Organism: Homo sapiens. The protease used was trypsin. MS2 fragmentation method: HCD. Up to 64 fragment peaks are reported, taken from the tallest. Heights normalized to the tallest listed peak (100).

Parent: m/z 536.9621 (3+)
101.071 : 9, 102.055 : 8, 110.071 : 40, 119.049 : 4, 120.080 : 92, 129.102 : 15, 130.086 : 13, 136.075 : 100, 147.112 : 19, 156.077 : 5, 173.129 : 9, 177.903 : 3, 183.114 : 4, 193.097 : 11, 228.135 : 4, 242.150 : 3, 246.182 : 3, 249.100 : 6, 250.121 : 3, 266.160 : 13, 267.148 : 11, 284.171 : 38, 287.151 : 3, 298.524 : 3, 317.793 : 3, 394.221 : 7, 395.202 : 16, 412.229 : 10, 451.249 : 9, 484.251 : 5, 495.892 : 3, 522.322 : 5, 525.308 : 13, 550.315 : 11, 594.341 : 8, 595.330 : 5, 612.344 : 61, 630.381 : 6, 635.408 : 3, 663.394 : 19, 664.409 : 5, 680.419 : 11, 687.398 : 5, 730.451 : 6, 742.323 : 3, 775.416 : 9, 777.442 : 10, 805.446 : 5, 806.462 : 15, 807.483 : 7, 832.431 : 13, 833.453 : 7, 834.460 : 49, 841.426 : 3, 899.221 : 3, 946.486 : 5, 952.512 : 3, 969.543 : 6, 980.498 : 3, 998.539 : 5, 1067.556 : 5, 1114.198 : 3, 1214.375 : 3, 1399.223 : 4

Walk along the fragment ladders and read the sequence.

Precursor (3+) at m/z 536.9621: neutral mass 1607.864 Da.

In the y series, reading runs from the C-terminus and begins at water plus a proton (19.018):
y1 147.112: +128.094 = K
y2 284.171: +137.059 = H
y3 412.229: +128.058 = Q
y4 525.308: +113.079 = L/I
y5 612.344: +87.036 = S
y6 775.416: +163.072 = Y
y7 832.431: +57.015 = G
y8 946.486: +114.055 = N
Mass difference, last y ion to MH+: 662.39 = a gap of unknown composition

Reading the b ions from the N-terminus, with a proton (1.007) as the start:
b 451.249: +450.242 = a gap of unknown composition
b 550.315: +99.066 = V
b 663.394: +113.079 = L/I
b 777.442: +114.048 = N
b 834.460: +57.018 = G

Partial sequence: <gap 450.242>VLNGYSLQHK. Leu and Ile weigh the same, so both are written L.

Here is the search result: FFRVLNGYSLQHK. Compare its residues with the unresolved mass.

- FFR: calculated 450.238, observed 450.242
Calculated mass 1607.857 Da; observed 1607.864 Da.

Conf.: 99%
Annotated peaks: 101.071 (immonium Q), 110.071 (immonium H), 120.080 (immonium F), 129.102 (y1-H2O), 130.086 (y1-NH3), 136.075 (immonium Y), 147.112 (y1), 228.135 (int(LN)), 242.150 (int(LQ)), 266.160 (y2-H2O), 267.148 (a2), 284.171 (y2), 394.221 (y3-H2O), 395.202 (y3-NH3), 412.229 (y3), 451.249 (b3), 522.322 (a4), 525.308 (y4), 550.315 (b4), 594.341 (y5-H2O), 595.330 (y5-NH3), 612.344 (y5), 663.394 (b5), 775.416 (y6), 777.442 (b6), 806.462 (a7), 832.431 (y7), 834.460 (b7), 946.486 (y8), 980.498 (b8-NH3)